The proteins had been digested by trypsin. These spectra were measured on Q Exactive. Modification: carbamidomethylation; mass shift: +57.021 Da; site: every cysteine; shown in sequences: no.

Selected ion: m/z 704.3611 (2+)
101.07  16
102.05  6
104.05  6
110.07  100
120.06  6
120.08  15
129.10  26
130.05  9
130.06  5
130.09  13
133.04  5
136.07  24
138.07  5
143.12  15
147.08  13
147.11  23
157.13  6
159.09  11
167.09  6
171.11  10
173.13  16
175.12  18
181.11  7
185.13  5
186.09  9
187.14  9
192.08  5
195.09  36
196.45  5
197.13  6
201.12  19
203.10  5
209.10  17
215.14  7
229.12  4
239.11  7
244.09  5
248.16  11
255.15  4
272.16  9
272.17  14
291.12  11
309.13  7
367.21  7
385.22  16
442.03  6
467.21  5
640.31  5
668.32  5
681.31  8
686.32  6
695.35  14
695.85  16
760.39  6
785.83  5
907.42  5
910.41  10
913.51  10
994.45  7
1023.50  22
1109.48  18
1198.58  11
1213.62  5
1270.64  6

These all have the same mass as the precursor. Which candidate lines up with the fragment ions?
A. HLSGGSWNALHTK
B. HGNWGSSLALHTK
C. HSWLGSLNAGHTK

Option: B; peptide: HGNWGSSLALHTK.

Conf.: secure
Annotation:
- y1 +K, 147.11
- y2 +T, 248.16
- y3 +H, 385.22
- y9, 913.51
- y11 +NW, 1213.62
- y12 +G, 1270.64
- b2 +HG, 195.09
- b3 +N, 309.13
- b9, 910.41
- b10 +L, 1023.50
- y1-H2O, 129.10
- y1-NH3, 130.09
- y3-H2O, 367.21
- b3-H2O, 291.12
- a2, 167.09
- parent-H2O++, 695.35
- parent-NH3++, 695.85
- LA-CO internal, 157.13
- SL-CO internal, 173.13
- LA internal, 185.13
- SL internal, 201.12
- HT internal, 239.11
- SLA internal, 272.16
- imm(H), 110.07
- imm(W), 159.09